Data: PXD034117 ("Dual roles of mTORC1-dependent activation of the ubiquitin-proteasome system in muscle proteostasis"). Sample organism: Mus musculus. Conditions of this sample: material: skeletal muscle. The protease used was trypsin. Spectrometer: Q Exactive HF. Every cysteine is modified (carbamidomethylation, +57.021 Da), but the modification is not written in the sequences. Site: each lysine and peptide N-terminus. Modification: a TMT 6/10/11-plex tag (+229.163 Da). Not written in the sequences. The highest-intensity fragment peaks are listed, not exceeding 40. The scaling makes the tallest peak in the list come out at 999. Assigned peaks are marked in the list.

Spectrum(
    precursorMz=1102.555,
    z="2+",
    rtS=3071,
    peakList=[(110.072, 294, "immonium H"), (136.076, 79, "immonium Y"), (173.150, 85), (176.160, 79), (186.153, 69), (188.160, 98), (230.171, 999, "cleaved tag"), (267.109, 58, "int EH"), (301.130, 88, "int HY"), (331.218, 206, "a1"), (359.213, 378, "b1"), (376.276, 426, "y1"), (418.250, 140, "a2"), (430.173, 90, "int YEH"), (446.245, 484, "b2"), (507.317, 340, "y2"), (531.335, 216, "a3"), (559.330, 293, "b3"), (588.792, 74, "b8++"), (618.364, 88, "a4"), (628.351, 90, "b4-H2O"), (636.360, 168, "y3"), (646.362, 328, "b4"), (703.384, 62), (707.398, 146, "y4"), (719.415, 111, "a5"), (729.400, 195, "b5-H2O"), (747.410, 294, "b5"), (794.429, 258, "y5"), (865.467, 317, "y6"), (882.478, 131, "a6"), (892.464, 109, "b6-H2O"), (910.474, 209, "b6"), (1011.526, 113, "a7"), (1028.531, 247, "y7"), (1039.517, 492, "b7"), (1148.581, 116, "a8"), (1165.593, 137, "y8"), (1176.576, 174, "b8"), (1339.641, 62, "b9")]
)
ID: ESLSTYEHYASAEMK
How sure: very strong
Competing matches: none
PTMs: only the fixed ones
Chemical formula: C91[13C]8H152N20[15N]2O32S
Share of listed intensity explained: 95%
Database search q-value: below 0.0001
Source protein: Titin (Ttn, A2ASS6)